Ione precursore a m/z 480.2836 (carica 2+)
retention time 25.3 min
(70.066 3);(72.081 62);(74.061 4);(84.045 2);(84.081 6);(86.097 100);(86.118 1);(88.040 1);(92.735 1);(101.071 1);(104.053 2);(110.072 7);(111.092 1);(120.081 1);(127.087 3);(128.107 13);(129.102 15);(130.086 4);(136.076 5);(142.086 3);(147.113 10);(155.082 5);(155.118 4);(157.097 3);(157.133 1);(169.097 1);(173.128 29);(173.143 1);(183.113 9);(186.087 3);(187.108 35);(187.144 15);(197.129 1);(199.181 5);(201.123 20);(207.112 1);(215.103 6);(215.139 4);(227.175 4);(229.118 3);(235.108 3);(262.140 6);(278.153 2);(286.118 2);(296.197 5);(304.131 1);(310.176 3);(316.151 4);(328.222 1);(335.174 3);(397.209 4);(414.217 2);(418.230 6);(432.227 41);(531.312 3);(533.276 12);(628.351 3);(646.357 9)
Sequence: VTILTPGMK, probability 0.99
Formula: C43H78N10O12S
Bond coverage: 7 of 8
Order not fixed by the main ion series: V1-T2
Matched peaks:
70.066 imm. P
72.081 imm. V
74.061 imm. T
84.081 imm. K-NH3
86.097 imm. L/I
104.053 imm. M
127.087 PG-CO internal
129.102 y1-H2O
130.086 y1-NH3
147.113 y1
155.082 PG internal
173.128 a2
183.113 b2-H2O
187.144 TI-CO internal
197.129 TI-H2O internal
199.181 IL-CO internal
201.123 b2
215.139 TI internal
227.175 IL internal
278.153 y2
296.197 b3-H2O
328.222 TIL internal
335.174 y3
414.217 y4-H2O
432.227 y4
533.276 y5
628.351 y6-H2O
646.357 y6

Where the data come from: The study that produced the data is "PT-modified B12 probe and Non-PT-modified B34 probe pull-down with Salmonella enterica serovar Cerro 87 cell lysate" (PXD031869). Sample from Salmonella enterica subsp. enterica serovar Cerro. Recorded for this sample: strain: Cerro 87; material: cell lysate pull-down; medium: LB; treatment: PT-modified DNA probe B12 pull-down. The proteins underwent trypsin digestion. The mass spectrometer used for acquisition was Q Exactive.